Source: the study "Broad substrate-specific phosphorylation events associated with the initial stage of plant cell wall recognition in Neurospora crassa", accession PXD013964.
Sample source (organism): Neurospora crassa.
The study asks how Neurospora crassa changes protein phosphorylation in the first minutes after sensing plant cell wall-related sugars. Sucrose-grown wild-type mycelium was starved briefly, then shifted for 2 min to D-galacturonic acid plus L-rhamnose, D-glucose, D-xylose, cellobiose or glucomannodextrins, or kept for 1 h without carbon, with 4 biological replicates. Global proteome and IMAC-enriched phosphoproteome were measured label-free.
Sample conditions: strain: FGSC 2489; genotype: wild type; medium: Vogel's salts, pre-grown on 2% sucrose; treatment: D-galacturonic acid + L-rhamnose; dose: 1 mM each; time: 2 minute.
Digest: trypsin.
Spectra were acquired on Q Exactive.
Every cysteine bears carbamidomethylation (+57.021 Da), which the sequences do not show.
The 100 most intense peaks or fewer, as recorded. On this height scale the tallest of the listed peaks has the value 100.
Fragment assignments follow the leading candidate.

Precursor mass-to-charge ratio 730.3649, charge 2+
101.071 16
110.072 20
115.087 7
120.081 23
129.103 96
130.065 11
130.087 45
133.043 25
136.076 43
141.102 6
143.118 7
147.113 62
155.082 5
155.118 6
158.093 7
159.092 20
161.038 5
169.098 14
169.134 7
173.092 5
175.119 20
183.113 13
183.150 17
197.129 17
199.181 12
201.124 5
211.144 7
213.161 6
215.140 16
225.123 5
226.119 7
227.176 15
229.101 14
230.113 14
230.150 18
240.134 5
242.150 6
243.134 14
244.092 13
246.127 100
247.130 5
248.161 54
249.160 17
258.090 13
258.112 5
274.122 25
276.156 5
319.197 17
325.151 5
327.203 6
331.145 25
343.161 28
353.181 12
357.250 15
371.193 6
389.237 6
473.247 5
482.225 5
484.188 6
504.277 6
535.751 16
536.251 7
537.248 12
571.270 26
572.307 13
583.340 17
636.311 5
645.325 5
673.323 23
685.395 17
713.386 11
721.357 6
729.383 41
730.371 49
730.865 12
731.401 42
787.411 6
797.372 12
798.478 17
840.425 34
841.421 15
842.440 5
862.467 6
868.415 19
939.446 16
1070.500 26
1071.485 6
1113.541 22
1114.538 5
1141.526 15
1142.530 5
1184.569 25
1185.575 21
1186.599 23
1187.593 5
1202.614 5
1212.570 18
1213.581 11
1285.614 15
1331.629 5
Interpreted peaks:
129.10	y1-H2O
130.09	y1-NH3
133.04	a1
147.11	y1
159.09	imm W
230.15	y2-H2O
246.13	a2
247.13	a2 isotope
248.16	y2
274.12	b2
319.20	y3
331.15	b3
504.28	y5
535.75	b8 2+
536.25	b8 2+ isotope
571.27	b9 2+
645.33	a5
673.32	b5
721.36	p-H2O 2+
730.37	p 2+
787.41	y7
1070.50	b8
1113.54	a9
1114.54	a9 isotope
1141.53	b9
1142.53	b9 isotope
1184.57	a10
1185.58	a10 isotope
1186.60	y10
1187.59	y10 isotope
1212.57	b10
1213.58	b10 isotope
Peptide: CLGWRPWNAATK - confident, 99%
Chemical formula: C66H98N20O16S; Calculated monoisotopic mass: 1458.7190 Da; Error: -2.6 ppm; Matched intensity: 49%; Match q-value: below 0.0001; From protein: Long-chain-fatty-acid-CoA ligase 1 (NCU01654, Q7RWZ6); Protein's organism: Neurospora crassa; Observed mass: 1458.715 Da